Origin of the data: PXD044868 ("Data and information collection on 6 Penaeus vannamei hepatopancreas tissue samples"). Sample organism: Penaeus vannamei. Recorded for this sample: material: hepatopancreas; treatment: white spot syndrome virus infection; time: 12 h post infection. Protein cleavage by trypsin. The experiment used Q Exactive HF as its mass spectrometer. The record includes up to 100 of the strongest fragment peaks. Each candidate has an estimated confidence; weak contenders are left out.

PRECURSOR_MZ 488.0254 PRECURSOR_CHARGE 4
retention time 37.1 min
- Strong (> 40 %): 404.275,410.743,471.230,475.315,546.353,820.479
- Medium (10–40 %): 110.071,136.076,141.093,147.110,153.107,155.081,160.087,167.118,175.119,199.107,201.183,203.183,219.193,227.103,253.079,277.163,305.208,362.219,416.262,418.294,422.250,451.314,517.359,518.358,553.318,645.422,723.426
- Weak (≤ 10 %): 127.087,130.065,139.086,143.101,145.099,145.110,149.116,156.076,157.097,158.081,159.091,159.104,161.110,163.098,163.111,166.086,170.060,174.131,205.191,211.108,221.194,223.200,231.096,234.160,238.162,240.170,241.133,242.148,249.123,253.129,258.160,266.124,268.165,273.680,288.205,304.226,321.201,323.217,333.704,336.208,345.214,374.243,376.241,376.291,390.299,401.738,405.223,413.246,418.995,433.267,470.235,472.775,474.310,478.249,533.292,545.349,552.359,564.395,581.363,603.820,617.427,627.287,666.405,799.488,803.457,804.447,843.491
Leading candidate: [iTRAQ8plex]-VLPEFDTPGHTK[iTRAQ8plex] (prob. 90%)
Formula: C75[13C]14H141N21[15N]2O25; Monoisotopic mass: 1948.0879 Da; Mass error: -7.9 ppm; Bonds covered: 8 of 11; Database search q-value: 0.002; Protein: beta-N-acetylhexosaminidase (C7M84_009892, A0A423T5V8); Position in protein: 260-271; Organism: Penaeus vannamei
Annotation:
immonium H	110.071
tag ion	305.208
y(3)-H2O^2+	336.208
y(3)^2+	345.214
b(1)	404.275
y(5)-H2O^2+	413.246
y(5)^2+	422.250
y(1)	451.314
y(6)^2+	472.775
y(10)^3+	478.249
b(2)	517.359
y(2)	552.359
y(8)^2+	603.820
y(5)	843.491